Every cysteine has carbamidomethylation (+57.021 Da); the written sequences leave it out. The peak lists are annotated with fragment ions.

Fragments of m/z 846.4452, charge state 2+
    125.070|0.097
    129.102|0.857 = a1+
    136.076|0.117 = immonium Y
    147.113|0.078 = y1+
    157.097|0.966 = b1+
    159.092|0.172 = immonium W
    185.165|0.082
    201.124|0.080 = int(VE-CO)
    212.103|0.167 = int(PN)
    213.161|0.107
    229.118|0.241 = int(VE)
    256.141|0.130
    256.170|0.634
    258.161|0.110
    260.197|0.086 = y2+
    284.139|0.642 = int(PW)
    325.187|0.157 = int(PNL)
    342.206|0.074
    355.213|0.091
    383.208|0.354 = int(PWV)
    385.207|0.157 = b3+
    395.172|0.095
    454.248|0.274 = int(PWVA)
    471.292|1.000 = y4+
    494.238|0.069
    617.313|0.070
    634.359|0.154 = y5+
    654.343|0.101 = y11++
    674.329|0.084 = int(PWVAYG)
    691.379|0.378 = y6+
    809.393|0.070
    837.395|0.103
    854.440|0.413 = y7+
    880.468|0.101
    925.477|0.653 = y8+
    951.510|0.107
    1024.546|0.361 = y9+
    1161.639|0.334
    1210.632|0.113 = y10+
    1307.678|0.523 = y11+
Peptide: [+43.0058]-IVEPWVAYGYPNLK 0.90
Mods: carbamylation on the N-terminus
Chemical formula: C82H118N18O21
Theoretical neutral mass: 1690.8719 Da
Precursor mass error: +2.3 ppm
Intensity explained: 78%
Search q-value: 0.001
Measured neutral mass: 1690.876 Da
Residues the ladder does not order: V2-E3, P11-N12

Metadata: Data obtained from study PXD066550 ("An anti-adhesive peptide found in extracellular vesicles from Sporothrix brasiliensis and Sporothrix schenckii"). Sample: Sporothrix sp. The protease here was trypsin. Mass spectrometer: Orbitrap Exploris 480. Fragmentation method: HCD.